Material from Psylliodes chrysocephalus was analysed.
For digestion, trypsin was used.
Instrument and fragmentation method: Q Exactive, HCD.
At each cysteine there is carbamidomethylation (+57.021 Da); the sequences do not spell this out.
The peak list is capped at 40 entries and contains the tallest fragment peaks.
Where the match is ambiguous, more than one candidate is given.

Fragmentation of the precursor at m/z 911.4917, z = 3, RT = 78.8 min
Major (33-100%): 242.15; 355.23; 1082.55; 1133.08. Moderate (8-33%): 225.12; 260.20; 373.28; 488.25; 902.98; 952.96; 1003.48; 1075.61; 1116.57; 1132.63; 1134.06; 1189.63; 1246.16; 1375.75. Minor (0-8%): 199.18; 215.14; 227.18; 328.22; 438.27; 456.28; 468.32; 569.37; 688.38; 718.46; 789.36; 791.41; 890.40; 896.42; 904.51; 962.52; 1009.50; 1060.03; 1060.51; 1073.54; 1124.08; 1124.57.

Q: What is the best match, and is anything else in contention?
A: LQLLTPFDKWDGKDLEDMTILIK 0.99

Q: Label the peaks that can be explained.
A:
* 260.20 = y2
* 373.28 = y3
* 718.46 = y6
* 962.52 = y8
* 1075.61 = y9
* 1375.75 = y12
* 688.38 = y12++
* 902.98 = y15++
* 1082.55 = y18++
* 1133.08 = y19++
* 1189.63 = y20++
* 1246.16 = y21++
* 242.15 = b2
* 355.23 = b3
* 468.32 = b4
* 569.37 = b5
* 1073.54 = b18++
* 1124.08 = y19-H2O++
* 1124.57 = y19-NH3++
* 225.12 = b2-NH3
* 199.18 = LL-CO internal
* 215.14 = LT internal
* 227.18 = LL internal
* 328.22 = LLT internal
* 456.28 = QLLT internal
* 488.25 = PFDK internal
* 789.36 = PFDKWD internal